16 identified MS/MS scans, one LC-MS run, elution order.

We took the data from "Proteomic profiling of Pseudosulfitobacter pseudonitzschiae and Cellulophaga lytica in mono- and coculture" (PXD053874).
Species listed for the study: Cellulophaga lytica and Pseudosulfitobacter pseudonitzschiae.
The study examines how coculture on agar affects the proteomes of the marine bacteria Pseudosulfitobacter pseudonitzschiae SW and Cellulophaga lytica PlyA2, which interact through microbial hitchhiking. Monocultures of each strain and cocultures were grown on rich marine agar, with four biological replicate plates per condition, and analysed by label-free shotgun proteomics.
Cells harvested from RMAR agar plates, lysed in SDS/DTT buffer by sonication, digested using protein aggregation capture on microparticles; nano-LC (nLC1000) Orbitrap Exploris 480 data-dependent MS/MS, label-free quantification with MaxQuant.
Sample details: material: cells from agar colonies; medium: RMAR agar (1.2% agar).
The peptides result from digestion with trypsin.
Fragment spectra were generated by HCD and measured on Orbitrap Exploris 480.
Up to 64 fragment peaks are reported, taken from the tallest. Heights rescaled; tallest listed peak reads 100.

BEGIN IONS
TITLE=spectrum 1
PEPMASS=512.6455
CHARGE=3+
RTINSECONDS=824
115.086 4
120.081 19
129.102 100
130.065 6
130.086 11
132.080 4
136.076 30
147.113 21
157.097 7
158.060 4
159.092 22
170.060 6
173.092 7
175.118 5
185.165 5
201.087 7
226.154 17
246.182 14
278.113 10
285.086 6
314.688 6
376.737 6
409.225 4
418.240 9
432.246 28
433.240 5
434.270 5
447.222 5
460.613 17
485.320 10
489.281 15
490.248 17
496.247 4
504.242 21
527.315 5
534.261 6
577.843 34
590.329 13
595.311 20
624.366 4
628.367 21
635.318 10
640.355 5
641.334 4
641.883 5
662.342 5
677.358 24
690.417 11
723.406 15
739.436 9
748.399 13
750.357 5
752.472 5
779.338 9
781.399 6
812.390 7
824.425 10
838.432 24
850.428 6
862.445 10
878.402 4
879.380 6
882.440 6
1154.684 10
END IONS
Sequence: GVPKPTLSKPVPSTK
Confidence in the match: probable
Next best: -
Assigned peaks:
129.102  a_2
577.843  y_11++
432.246  y_4
147.113  y_1
628.367  y_6
460.613  y_13+++
226.154  a_3
130.086  y_1-NH3
690.417  y_13++
1154.684  y_11
739.436  y_7-NH3
157.097  b_2
314.688  y_6++

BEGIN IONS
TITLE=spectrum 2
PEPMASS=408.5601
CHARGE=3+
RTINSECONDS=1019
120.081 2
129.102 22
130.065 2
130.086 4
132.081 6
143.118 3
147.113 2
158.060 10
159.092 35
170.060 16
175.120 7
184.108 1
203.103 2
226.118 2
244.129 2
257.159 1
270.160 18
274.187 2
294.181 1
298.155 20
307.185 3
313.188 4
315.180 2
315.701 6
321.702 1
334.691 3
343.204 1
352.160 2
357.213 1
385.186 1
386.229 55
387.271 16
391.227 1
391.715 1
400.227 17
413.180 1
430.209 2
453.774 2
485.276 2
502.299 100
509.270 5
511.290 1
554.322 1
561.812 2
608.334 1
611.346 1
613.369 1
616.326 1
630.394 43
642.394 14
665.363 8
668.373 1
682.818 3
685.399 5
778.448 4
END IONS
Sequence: TTDKIGVGGTFK
Confidence in the match: probable
Next best: -
Assigned peaks:
129.102  y_1-H2O
665.363  y_7
509.270  y_5
130.086  y_1-NH3
778.448  y_8
120.081  F immonium
147.113  y_1
561.812  y_11++
453.774  y_9++
203.103  b_2
294.181  y_2
511.290  y_10++
608.334  y_6
616.326  b_6

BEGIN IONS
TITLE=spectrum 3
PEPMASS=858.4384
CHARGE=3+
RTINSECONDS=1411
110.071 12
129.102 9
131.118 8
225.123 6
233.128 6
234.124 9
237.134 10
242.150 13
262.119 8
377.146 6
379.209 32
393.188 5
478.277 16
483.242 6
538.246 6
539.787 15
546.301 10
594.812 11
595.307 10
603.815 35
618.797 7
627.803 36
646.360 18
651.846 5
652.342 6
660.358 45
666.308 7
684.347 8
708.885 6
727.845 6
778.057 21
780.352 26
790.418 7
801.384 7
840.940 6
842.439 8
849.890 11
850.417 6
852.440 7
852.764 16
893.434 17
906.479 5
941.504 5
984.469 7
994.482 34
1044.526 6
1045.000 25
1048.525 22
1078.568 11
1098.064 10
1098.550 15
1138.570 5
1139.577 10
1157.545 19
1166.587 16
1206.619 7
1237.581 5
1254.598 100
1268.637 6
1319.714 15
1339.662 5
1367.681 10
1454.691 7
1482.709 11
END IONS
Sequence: IQHVKDANGKDLPYTINQTMMR
Confidence in the match: secure
Next best: -
Assigned peaks:
1254.598  y_10
660.358  b_12++
627.803  y_10++
603.815  b_11++
994.482  y_8
379.209  b_3
780.352  y_6
1048.525  y_18++
778.057  y_20+++
1157.545  y_9
893.434  y_7
1166.587  y_20++
478.277  b_4
852.764  precursor-NH3+++
1319.714  b_12
242.150  b_2
110.071  H immonium
594.812  b_11-H2O++
1482.709  y_12
546.301  b_10++
1367.681  y_11
595.307  b_11-NH3++
237.134  HV internal
684.347  y_11++
618.797  y_10-H2O++
852.440  precursor-H2O+++
790.418  b_14++
666.308  y_5
1206.619  b_11
984.469  y_17++
840.940  b_15++
652.342  b_12-NH3++ M+1
538.246  y_4
708.885  b_13++
225.123  b_2-NH3
906.479  b_8
1237.581  y_10-NH3
651.846  b_12-NH3++

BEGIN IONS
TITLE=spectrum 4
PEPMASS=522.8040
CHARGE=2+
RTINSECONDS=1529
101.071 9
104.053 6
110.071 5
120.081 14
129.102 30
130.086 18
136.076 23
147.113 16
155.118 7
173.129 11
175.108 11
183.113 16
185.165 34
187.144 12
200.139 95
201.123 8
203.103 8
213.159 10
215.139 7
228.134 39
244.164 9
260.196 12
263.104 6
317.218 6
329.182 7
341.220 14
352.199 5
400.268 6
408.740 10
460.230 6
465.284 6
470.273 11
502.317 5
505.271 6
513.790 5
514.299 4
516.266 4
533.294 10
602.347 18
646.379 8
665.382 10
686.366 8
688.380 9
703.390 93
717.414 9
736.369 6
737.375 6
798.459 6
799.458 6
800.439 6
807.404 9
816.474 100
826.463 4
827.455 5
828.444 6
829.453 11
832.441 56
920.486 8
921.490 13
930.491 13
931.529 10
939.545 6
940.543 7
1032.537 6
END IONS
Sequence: LVDAISEGLK
Confidence in the match: secure
Next best: -
Assigned peaks:
832.441  y_8
185.165  a_2
129.102  y_1-H2O
130.086  y_1-NH3
147.113  y_1
260.196  y_2
533.294  y_5
213.159  b_2
717.414  y_7
646.379  y_6
317.218  y_3
513.790  precursor-H2O++
516.266  y_5-NH3

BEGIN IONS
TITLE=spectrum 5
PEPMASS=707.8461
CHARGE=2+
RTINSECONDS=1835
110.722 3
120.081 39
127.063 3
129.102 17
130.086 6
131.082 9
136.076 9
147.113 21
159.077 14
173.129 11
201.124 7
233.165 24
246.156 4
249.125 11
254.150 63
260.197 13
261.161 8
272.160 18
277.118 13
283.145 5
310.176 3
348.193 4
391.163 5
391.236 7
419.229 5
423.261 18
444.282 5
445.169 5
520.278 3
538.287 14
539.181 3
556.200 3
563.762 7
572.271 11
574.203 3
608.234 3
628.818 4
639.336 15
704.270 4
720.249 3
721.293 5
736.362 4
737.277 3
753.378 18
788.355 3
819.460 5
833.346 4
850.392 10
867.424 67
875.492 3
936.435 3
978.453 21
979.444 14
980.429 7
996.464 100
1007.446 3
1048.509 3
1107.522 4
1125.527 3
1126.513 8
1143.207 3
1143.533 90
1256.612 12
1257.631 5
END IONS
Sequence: ASLFENNTDYLK
Confidence in the match: secure
Next best: -
Assigned peaks:
996.464  y_8
1143.533  y_9
867.424  y_7
254.150  b_3-H2O
120.081  F immonium
233.165  LF-CO internal
978.453  y_8-H2O
147.113  y_1
753.378  y_6
423.261  y_3
272.160  b_3
129.102  y_1-H2O
639.336  y_5
979.444  y_8-NH3
538.287  y_4
159.077  b_2
260.197  y_2
277.118  FE internal
1256.612  y_10
249.125  FE-CO internal
173.129  SL-CO internal
572.271  y_9++
850.392  y_7-NH3
136.076  Y immonium
131.082  a_2
261.161  LF internal
1126.513  y_9-NH3
563.762  y_9-NH3++
201.124  SL internal
391.236  a_4
130.086  y_1-NH3
445.169  NNTD internal
391.163  FEN internal
419.229  b_4
628.818  y_10++
348.193  SLF internal
1125.527  y_9-H2O
520.278  y_4-H2O

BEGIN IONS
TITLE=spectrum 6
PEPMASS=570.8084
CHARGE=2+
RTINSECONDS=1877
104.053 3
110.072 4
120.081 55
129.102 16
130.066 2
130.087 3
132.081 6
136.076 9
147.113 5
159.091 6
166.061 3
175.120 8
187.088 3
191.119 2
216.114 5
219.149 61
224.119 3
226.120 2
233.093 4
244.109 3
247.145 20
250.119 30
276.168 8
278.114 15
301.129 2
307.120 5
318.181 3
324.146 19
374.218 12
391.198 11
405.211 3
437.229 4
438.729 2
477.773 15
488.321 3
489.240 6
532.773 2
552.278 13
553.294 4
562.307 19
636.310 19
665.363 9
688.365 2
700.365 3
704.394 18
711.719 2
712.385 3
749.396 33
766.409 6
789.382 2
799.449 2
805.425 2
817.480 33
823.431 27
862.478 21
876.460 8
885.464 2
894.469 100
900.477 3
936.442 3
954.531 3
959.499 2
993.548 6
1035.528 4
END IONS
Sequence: FVAGTIFETR
Confidence in the match: secure
Next best: -
Assigned peaks:
894.469  y_8
219.149  a_2
120.081  F immonium
823.431  y_7
247.145  b_2
552.278  y_4
665.363  y_5
175.120  y_1
276.168  y_2
876.460  y_8-H2O
766.409  y_6
993.548  y_9
318.181  b_3
405.211  y_3
438.729  y_8-H2O++
805.425  y_7-H2O

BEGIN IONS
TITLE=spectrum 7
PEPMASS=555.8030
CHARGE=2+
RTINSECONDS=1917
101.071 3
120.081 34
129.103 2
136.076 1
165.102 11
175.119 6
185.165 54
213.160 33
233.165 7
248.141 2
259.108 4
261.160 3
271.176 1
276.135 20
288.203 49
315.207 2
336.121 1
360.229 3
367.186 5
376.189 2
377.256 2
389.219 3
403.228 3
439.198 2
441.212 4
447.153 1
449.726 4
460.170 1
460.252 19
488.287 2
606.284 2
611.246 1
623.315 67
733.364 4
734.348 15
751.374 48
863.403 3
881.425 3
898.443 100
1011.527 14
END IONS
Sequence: VLFQYGDLR
Confidence in the match: secure
Next best: -
Assigned peaks:
898.443  y_7
623.315  y_5
185.165  a_2
288.203  y_2
751.374  y_6
120.081  F immonium
213.160  b_2
276.135  FQ internal
460.252  y_4
734.348  y_6-NH3
1011.527  y_8
233.165  LF-CO internal
175.119  y_1
367.186  y_6-H2O++
733.364  y_6-H2O
441.212  y_7-NH3++
449.726  y_7++
101.071  Q immonium
360.229  b_3
261.160  LF internal
403.228  y_3
389.219  LFQ internal
606.284  y_5-NH3
376.189  y_6++
488.287  b_4
439.198  FQY internal
248.141  FQ-CO internal
136.076  Y immonium
336.121  YGD internal
271.176  y_2-NH3

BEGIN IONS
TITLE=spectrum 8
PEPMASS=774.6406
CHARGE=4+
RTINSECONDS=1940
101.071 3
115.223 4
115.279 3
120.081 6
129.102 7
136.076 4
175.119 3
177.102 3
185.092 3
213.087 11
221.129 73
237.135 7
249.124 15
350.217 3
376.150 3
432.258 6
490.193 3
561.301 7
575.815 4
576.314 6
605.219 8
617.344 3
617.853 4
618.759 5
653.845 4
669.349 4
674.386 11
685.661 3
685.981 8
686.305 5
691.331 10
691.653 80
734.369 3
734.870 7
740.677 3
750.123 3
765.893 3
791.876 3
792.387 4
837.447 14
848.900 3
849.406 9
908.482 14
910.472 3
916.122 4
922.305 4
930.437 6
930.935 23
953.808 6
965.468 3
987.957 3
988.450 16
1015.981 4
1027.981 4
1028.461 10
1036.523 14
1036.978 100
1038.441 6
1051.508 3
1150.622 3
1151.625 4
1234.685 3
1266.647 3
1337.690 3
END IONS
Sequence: VHISSIDKNATNFDEFNLNRYLQSNR
Confidence in the match: probable
Next best: -
Assigned peaks:
237.135  b_2
120.081  F immonium
953.808  y_24+++
916.122  y_23+++
136.076  Y immonium
1015.981  y_16++
175.119  y_1
965.468  y_15++
101.071  Q immonium
1051.508  y_17++
350.217  b_3
617.344  y_5
Another precursor seems to contribute: TFPDYNDMADNKAYLESVAR, charge 3, m/z 774.02; its peaks: b_2 249.124, y_4 432.258, y_5 561.301, y_6 674.386, y_7 837.447, y_8 908.482, y_10 1150.622

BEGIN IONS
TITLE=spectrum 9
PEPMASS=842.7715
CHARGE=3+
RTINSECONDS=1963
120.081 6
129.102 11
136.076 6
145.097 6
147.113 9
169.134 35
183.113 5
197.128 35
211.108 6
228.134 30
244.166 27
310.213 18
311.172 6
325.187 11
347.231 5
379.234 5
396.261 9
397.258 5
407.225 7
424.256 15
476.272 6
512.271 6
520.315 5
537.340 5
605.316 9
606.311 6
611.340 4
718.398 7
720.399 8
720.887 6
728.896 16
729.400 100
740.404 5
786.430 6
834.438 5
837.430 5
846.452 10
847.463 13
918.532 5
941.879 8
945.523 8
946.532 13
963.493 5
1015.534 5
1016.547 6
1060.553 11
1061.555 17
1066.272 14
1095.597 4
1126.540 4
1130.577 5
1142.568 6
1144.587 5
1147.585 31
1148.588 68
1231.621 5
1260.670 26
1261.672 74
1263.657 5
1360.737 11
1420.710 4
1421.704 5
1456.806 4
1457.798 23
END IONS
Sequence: ERIVSSLTEEFEYKNVMQVPK
Confidence in the match: probable
Next best: -
Assigned peaks:
244.166  y_2
129.102  y_1-H2O
147.113  y_1
120.081  F immonium
136.076  Y immonium
1421.704  b_12 M+1
1144.587  b_10
1263.657  precursor++
1015.534  b_9
1420.710  b_12

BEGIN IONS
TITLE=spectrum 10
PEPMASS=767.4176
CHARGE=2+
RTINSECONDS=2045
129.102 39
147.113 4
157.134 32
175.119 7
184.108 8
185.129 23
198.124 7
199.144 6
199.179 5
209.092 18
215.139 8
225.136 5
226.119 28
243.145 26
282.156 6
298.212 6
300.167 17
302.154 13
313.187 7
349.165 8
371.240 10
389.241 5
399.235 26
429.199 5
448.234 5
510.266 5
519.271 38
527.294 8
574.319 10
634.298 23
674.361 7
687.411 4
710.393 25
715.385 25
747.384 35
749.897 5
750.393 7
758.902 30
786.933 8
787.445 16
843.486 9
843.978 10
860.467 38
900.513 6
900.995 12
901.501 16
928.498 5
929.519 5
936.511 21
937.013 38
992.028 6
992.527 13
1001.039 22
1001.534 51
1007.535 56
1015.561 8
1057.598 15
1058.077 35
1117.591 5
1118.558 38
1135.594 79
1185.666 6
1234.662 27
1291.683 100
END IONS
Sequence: NKGVQFLLDAVC[+71.0371]R
Confidence in the match: probable
Next best: -
Assigned peaks:
1291.683  y_11
1135.594  y_9
1007.535  y_8
860.467  y_7
519.271  y_4
1118.558  y_9-NH3
747.384  y_6
758.902  precursor-NH3++
226.119  b_2-NH3
1234.662  y_10
243.145  b_2
399.235  b_4
710.393  y_12++
634.298  y_5
300.167  b_3
787.445  b_7
371.240  a_4
349.165  y_2
1015.561  b_9
527.294  b_5
175.119  y_1
674.361  b_6
282.156  b_3-H2O
1185.666  b_11
1117.591  y_9-H2O
225.136  b_2-H2O
448.234  y_3
510.266  b_5-NH3

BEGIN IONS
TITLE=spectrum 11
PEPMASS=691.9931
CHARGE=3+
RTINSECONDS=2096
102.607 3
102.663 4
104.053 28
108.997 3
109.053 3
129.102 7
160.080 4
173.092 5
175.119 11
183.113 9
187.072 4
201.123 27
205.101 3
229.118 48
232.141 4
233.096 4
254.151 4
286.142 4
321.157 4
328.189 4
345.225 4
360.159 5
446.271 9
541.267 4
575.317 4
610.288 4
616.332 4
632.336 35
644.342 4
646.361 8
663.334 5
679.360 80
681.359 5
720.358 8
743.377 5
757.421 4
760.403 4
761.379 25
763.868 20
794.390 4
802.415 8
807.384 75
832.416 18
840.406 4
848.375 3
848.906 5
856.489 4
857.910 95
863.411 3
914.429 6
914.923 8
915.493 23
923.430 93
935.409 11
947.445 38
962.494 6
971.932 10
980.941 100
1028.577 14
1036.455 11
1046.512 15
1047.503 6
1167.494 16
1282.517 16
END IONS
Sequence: IDMTSSNMLMRDPIMYR
Confidence in the match: secure
Next best: -
Assigned peaks:
980.941  y_16++
857.910  y_14++
923.430  y_15++
679.360  y_5
807.384  y_13++
229.118  b_2
104.053  M immonium
201.123  a_2
763.868  y_12++
175.119  y_1
971.932  y_16-H2O++
914.923  y_15-NH3++
720.358  y_11++
914.429  y_15-H2O++
848.906  y_14-H2O++
663.334  y_10++
360.159  b_3
541.267  y_8++
321.157  y_2-NH3
233.096  MT internal
794.390  y_6
205.101  MT-CO internal

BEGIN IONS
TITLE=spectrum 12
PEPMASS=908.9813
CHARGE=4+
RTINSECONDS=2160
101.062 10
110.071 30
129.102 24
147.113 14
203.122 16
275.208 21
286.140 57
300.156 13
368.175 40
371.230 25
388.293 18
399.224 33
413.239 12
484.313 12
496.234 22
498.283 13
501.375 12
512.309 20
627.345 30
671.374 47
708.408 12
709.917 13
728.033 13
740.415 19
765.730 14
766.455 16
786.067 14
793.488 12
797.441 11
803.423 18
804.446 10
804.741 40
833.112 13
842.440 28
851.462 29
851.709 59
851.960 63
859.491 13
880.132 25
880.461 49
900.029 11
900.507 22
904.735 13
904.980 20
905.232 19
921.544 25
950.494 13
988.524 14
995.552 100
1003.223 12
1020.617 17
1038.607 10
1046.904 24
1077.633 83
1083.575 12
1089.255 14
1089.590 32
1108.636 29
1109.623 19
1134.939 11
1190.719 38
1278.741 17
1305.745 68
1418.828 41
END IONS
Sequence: MVHQMINEFGKDKYIVNLGHGILPNIPLENAK
Confidence in the match: probable
Next best: -
Assigned peaks:
995.552  y_9
851.960  y_30++++ M+2
851.709  y_30++++ M+1
880.461  b_23+++ M+1
671.374  y_6
368.175  b_3
804.741  b_21+++
1089.590  y_29+++ M+1
110.071  H immonium
1108.636  y_10
851.462  y_30++++
842.440  b_22+++
880.132  b_23+++
129.102  y_1-H2O
496.234  b_4
904.980  precursor-NH3++++ M+1
905.232  precursor-NH3++++ M+2
1278.741  y_12
203.122  a_2
766.455  y_7-H2O
147.113  y_1
1089.255  y_29+++
904.735  precursor-NH3++++
498.283  y_9++
950.494  b_25+++
708.408  y_13++
1134.939  y_30+++
900.029  y_17++
Another precursor seems to contribute: VGEILDLGVQYEIIKK, charge 2, m/z 909.03; its peaks: y_2 275.208, b_3 286.140, y_3 388.293, b_4 399.224, y_4 501.375, b_5 512.309, y_6 793.488, b_8 797.441, y_7 921.544, y_8 1020.617, y_9 1077.633, y_10 1190.719, y_11 1305.745, y_12 1418.828

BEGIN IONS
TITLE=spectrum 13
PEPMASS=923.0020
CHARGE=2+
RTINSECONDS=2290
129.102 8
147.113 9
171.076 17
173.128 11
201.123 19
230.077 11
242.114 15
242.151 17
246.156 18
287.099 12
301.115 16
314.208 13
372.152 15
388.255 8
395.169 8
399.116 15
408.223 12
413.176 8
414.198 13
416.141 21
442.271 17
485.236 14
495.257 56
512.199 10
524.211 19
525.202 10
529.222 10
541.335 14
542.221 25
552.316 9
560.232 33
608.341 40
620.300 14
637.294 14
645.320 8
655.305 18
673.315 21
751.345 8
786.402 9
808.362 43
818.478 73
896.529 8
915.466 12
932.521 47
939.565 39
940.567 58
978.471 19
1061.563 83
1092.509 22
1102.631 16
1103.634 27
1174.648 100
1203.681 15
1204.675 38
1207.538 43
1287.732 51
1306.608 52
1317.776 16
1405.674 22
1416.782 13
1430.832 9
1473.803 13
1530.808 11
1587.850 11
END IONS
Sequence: DNGELLTYPNNLLLQK
Confidence in the match: probable
Next best: -
Assigned peaks:
939.565  y_8
416.141  b_4
1102.631  y_9
1203.681  y_10
399.116  b_4-NH3
287.099  b_3
230.077  b_2
529.222  b_5
512.199  b_5-NH3
147.113  y_1
388.255  y_3
129.102  y_1-H2O

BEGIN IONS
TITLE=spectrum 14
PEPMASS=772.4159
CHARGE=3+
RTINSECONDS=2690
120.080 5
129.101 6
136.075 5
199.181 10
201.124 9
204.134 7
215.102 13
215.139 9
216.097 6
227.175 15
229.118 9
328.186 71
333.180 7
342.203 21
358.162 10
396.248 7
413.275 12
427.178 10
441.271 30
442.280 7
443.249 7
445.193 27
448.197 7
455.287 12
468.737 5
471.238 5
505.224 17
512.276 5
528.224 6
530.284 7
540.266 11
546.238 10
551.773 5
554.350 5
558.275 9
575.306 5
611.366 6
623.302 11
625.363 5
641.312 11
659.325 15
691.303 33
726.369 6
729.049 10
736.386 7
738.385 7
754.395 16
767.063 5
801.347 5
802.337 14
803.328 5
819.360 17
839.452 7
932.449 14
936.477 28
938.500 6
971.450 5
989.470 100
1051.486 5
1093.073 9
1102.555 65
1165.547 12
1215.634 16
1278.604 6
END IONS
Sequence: TNTPLQALVVLNDPTYIEASR
Confidence in the match: probable
Next best: -
Assigned peaks:
936.477  y_8
445.193  y_4-NH3
1165.547  y_10
558.275  y_5-NH3
839.452  b_8
333.180  y_3
738.385  y_6
726.369  b_7
216.097  b_2
1278.604  y_11
575.306  y_5
468.737  y_8++
1051.486  y_9
136.075  Y immonium

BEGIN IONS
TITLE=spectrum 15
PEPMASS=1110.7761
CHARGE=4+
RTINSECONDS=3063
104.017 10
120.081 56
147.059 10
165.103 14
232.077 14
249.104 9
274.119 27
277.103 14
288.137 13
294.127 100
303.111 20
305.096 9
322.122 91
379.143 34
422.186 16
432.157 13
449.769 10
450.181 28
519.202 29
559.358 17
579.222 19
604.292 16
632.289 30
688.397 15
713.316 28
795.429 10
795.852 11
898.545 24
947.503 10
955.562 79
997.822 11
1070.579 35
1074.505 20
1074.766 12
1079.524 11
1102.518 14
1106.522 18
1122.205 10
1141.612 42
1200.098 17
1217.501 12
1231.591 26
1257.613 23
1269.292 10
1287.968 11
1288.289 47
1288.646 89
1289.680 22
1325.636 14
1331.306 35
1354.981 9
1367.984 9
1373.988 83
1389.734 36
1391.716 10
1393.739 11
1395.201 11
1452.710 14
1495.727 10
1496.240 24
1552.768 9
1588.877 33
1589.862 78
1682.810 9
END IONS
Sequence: FC[+71.0371]GAEGLDNVEMLSDFKDGNFGEKYNVTFADGPLEALLSR
Confidence in the match: probable
Next best: -
Assigned peaks:
294.127  a_2
322.122  b_2
955.562  y_9
120.081  F immonium
1141.612  y_11
1389.734  y_13
1070.579  y_10
379.143  b_3
450.181  b_4
1496.240  y_27++ M+1
898.545  y_8
303.111  C[+71.0371]GA internal
579.222  b_5
1106.522  precursor-NH3++++
559.358  y_5
422.186  a_4
688.397  y_6
432.157  C[+71.0371]GAE internal
1287.968  y_35+++
449.769  y_8++
1495.727  y_27++
947.503  y_17++

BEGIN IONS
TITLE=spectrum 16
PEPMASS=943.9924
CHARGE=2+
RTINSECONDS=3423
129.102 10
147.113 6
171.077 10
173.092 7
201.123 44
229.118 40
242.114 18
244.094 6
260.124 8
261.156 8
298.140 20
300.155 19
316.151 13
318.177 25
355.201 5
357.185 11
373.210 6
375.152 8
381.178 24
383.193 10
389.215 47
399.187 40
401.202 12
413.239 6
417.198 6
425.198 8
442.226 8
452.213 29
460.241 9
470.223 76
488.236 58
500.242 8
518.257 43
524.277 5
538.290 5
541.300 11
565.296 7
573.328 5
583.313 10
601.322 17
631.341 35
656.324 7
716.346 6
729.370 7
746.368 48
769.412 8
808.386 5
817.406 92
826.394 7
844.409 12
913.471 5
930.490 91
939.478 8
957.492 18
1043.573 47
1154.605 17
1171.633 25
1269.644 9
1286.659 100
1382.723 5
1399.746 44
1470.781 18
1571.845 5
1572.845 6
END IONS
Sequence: DLSTAIDQLLADIEAGNK
Confidence in the match: secure
Next best: -
Assigned peaks:
1286.659  y_12
817.406  y_8
930.490  y_9
470.223  b_5-H2O
488.236  b_5
746.368  y_7
1043.573  y_10
389.215  y_4
1399.746  y_13
201.123  a_2
518.257  y_5
229.118  b_2
399.187  b_4-H2O
631.341  y_6
318.177  y_3
1171.633  y_11
298.140  b_3-H2O
300.155  AID internal
242.114  STA-H2O internal
1470.781  y_14
957.492  b_9
601.322  b_6
1154.605  y_11-NH3
316.151  b_3
844.409  b_8
401.202  TAID internal
583.313  b_6-H2O
129.102  y_1-H2O
460.241  a_5
1269.644  y_12-NH3
260.124  STA internal
939.478  b_9-H2O
500.242  y_5-H2O
261.156  y_2
826.394  b_8-H2O
173.092  TA internal
373.210  LSTA internal
417.198  b_4
244.094  DQ internal
716.346  b_7
147.113  y_1
413.239  LLAD internal
1382.723  y_13-NH3
913.471  y_9-NH3
573.328  a_6